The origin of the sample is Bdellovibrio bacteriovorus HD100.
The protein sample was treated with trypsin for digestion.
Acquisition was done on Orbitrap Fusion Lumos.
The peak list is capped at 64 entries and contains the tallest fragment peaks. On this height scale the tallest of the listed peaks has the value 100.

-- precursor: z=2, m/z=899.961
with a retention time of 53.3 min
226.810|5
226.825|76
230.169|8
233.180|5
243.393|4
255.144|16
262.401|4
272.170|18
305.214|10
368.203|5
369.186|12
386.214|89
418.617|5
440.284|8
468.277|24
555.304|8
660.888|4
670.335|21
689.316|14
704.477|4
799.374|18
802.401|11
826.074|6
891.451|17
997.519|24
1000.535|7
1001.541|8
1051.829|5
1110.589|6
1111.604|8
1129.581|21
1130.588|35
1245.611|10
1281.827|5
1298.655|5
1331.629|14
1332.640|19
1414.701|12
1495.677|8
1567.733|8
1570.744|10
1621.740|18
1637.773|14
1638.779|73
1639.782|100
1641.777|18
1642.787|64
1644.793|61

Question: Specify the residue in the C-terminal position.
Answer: Arginine, i.e. R.

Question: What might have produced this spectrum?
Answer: [TMTpro]-YSDEVVITSDNPR (confidence 0.99)

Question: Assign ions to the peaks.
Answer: 386.214 [y3], 997.519 [b6], 468.277 [b1], 1129.581 [y10], 670.335 [b3], 1332.640 [y12 isotope], 799.374 [b4], 272.170 [y2], 891.451 [precursor-NH3++], 255.144 [y2-NH3], 1331.629 [y12], 689.316 [y6], 369.186 [y3-NH3], 802.401 [y7], 305.214 [intact tag], 555.304 [b2], 440.284 [a1], 1001.541 [y9 isotope], 1000.535 [y9], 1110.589 [b7], 368.203 [y3-H2O], 1298.655 [b9]

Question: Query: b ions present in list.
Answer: b1, b2, b3, b4, b6, b7 and b9.